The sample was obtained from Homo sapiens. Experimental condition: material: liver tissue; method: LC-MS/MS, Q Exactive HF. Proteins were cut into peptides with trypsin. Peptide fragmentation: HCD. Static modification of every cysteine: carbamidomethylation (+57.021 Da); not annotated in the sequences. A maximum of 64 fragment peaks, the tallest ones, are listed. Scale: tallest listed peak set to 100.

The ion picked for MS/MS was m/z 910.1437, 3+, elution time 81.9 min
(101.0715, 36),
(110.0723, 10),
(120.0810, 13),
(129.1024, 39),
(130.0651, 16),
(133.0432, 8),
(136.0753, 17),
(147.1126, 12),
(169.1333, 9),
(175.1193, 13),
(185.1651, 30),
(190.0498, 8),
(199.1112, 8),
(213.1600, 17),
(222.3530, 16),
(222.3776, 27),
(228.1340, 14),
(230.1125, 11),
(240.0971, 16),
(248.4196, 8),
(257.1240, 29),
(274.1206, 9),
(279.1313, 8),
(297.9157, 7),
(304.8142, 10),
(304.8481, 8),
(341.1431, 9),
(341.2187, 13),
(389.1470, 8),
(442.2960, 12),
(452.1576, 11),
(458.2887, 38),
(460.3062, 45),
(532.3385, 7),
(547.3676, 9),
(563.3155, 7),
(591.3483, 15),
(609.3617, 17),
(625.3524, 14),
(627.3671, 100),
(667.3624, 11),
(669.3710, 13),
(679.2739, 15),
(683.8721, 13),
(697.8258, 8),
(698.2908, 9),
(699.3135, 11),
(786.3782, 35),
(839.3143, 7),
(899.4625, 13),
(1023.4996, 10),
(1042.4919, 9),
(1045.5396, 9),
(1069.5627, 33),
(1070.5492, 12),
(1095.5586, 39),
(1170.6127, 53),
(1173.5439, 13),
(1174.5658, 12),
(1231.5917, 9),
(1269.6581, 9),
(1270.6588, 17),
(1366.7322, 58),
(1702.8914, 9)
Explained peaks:
147.1126,y(1)
786.3782,y(7)
899.4625,y(8)
1069.5627,y(10)
1170.6127,y(11)
1366.7322,y(13)
683.8721,y(13)^2+
213.1600,b(2)
341.2187,b(3)
129.1024,y(1)-H2O
1070.5492,y(19)-H2O^2+
185.1651,a(2)
452.1576,internal CYQ
101.0715,imm Q
110.0723,imm H
133.0432,imm C(cam)
136.0753,imm Y
Peptide call: LVQQTILCYQNPVTGLLSASHEQK selected as M+1
P(correct): 80%
Could also be: something unlisted, 20%